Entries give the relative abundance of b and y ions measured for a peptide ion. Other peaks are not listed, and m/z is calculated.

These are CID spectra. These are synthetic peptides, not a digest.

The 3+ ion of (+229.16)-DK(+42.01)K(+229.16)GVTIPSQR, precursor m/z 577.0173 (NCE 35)
175.119 6 y1
345.197 28 b1
400.735 2 y7²⁺
436.784 20 b3²⁺
465.295 14 b4²⁺
487.262 39 y4
514.829 28 b5²⁺
515.303 21 b2
565.353 67 b6²⁺
600.346 18 y5
607.875 32 y9²⁺
621.895 91 b7²⁺
670.421 7 b8²⁺
692.927 100 y10²⁺
701.394 16 y6
713.937 23 b9²⁺
777.966 41 b10²⁺
800.462 4 y7
857.484 14 y8
872.561 2 b3
1129.698 2 b6
1242.782 2 b7

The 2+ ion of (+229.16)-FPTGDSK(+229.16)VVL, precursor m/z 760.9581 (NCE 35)
231.170 1 y2
377.239 46 b1
445.281 2 y6²⁺
474.291 1 b2
572.842 4 y9²⁺
575.339 3 b3
596.342 25 b7²⁺
632.361 20 b4
645.877 66 b8²⁺
687.497 2 y4
695.411 95 b9²⁺
774.529 48 y5
834.419 2 b6
889.556 2 y6
946.577 6 y7
1047.625 4 y8
1144.677 100 y9

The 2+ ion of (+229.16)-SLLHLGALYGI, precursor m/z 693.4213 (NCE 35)
352.187 3 y3
397.260 5 b5²⁺
425.771 26 b6²⁺
430.286 2 b2
461.290 93 b7²⁺
465.271 3 y4
478.782 2 y9²⁺
517.832 100 b8²⁺
535.324 5 y10²⁺
536.308 3 y5
543.370 9 b3
593.329 4 y6
599.363 45 b9²⁺
627.874 59 b10²⁺
680.429 15 b4
706.413 3 y7
793.513 10 b5
843.472 3 y8
850.535 3 b6
921.572 9 b7
1034.656 6 b8

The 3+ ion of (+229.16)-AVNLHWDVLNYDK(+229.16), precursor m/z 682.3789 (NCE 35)
301.207 1 b1
376.276 28 y1
382.734 34 b5²⁺
475.774 24 b6²⁺
491.303 41 y2
514.319 8 b3
533.288 90 b7²⁺
582.822 100 b8²⁺
627.403 27 b4
639.364 75 b9²⁺
641.337 7 y8²⁺
654.366 41 y3
696.385 50 b10²⁺
709.867 2 y9²⁺
764.462 37 b5
766.409 2 y10²⁺
768.409 70 y4
777.917 47 b11²⁺
835.430 30 b12²⁺
881.493 47 y5
950.541 2 b6
980.561 12 y6
1065.568 1 b7
1095.588 13 y7
1281.668 7 y8

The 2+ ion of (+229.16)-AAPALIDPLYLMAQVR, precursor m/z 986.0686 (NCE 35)
301.207 6 b1
372.244 17 b2
473.283 2 y4
540.334 6 b4
604.324 3 y5
653.418 11 b5
717.408 3 y6
766.502 9 b6
800.450 2 y14²⁺
835.969 2 y15²⁺
880.471 7 y7
881.529 71 b7
1090.608 100 y9
1091.666 37 b9
1205.635 15 y10
1254.729 2 b10
1318.719 10 y11
1367.814 2 b11
1431.803 5 y12
1498.854 2 b12
1502.840 3 y13
1569.891 1 b13
1599.893 39 y14
1670.930 6 y15
1797.018 2 b15

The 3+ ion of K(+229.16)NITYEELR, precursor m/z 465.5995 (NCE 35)
175.119 10 y1
236.658 2 b2²⁺
273.648 3 y4²⁺
288.203 10 y2
293.200 24 b3²⁺
343.724 100 b4²⁺
355.179 42 y5²⁺
405.703 53 y6²⁺
417.246 23 y3
425.255 17 b5²⁺
472.308 53 b2
489.777 12 b6²⁺
519.267 4 y8²⁺
546.288 53 y4
554.298 9 b7²⁺
585.392 50 b3
610.840 16 b8²⁺
686.440 18 b4
709.352 90 y5
810.399 34 y6

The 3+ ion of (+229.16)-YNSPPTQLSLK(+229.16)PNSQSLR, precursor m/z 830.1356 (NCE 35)
393.234 11 b1
507.276 22 b2
579.843 17 y8²⁺
594.308 39 b3
636.385 17 y9²⁺
679.901 22 y10²⁺
736.443 11 y11²⁺
788.414 6 b5
800.473 22 y12²⁺
801.421 100 y7
844.493 89 b11²⁺
899.523 11 y14²⁺
948.049 72 y15²⁺
950.041 6 b13²⁺
991.565 22 y16²⁺
1017.520 11 b7
1048.587 22 y17²⁺
1057.586 11 b15²⁺
1101.102 17 b16²⁺
1130.604 33 b8
1157.644 22 b17²⁺
1158.679 39 y8
1271.763 6 y9
1330.720 11 b10
1358.795 11 y10

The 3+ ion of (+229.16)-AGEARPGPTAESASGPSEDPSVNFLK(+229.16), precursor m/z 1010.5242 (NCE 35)
358.229 2 b2
376.276 5 y1
487.271 8 b3
489.360 4 y2
558.308 2 b4
569.314 2 b10²⁺
633.836 3 b11²⁺
636.428 6 y3
677.352 5 b12²⁺
714.410 6 b5
731.393 3 y11²⁺
750.471 10 y4
756.386 7 b14²⁺
759.904 2 y12²⁺
784.897 8 b15²⁺
803.420 2 y13²⁺
811.462 1 b6
833.423 1 b16²⁺
849.540 2 y5
868.484 2 b7
876.939 5 b17²⁺
936.572 3 y6
941.461 13 b18²⁺
965.537 2 b8
982.494 2 y17²⁺
998.974 41 b19²⁺
1033.624 100 y7
1066.584 2 b9
1081.544 4 y19²⁺
1091.016 2 b21²⁺
1140.551 2 b22²⁺
1148.651 5 y8
1158.581 3 y21²⁺
1197.572 7 b23²⁺
1266.664 3 b11
1271.106 6 b24²⁺
1272.151 15 y23²⁺
1277.694 2 y9
1327.648 6 b25²⁺
1336.672 3 y24²⁺
1365.183 7 y25²⁺
1424.733 4 b13
1461.779 3 y11
1511.765 5 b14
1518.800 3 y12
1568.787 5 b15
1605.832 2 y13
1763.901 2 y15
1996.941 4 b19

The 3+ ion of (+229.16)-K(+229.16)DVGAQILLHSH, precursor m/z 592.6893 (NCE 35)
243.109 11 y2
294.218 2 b1²⁺
351.731 29 b2²⁺
380.168 5 y3
401.265 7 b3²⁺
424.243 2 y7²⁺
429.776 2 b4²⁺
465.295 4 b5²⁺
488.272 2 y9²⁺
493.252 4 y4
529.324 31 b6²⁺
537.806 4 y10²⁺
585.866 14 b7²⁺
606.336 5 y5
642.408 91 b8²⁺
698.950 100 b9²⁺
702.455 6 b2
719.420 3 y6
767.479 43 b10²⁺
810.995 59 b11²⁺
918.516 1 y8
929.582 2 b5
975.537 2 y9
1057.641 2 b6
1074.605 3 y10
1170.725 1 b7
1283.809 2 b8
1396.893 6 b9

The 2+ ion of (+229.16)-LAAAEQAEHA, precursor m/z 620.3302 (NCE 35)
227.114 13 y2
343.254 8 b1
356.156 2 y3
414.291 10 b2
427.194 3 y4
485.328 39 b3
555.252 5 y5
556.366 22 b4
575.806 100 b9²⁺
684.295 2 y6
685.408 25 b5
755.332 5 y7
813.467 13 b6
826.369 3 y8
884.504 16 b7
897.406 4 y9
1013.547 69 b8

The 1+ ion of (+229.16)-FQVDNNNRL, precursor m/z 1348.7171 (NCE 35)
505.297 6 b2
516.289 2 y4
604.366 6 b3
630.332 100 y5
719.393 20 b4
745.359 6 y6
833.435 6 b5
844.427 3 y7
947.478 9 b6
972.486 2 y8
1061.521 9 b7
1217.622 29 b8